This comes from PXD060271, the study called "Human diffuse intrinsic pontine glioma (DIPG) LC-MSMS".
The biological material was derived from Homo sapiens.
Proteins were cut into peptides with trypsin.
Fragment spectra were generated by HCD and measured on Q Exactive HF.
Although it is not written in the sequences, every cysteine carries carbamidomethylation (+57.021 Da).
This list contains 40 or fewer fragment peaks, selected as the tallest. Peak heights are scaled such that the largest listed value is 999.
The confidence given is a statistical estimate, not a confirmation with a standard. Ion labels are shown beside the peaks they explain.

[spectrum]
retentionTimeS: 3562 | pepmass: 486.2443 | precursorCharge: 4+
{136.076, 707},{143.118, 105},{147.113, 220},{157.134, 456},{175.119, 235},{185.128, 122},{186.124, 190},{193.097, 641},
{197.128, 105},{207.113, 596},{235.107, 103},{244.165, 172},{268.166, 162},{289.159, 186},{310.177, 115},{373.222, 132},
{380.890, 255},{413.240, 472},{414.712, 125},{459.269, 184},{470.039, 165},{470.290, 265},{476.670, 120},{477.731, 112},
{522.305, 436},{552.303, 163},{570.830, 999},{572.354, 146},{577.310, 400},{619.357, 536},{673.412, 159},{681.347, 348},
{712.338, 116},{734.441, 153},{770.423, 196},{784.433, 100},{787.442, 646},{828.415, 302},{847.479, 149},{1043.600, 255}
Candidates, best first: none found
Observed mass: 1940.948 Da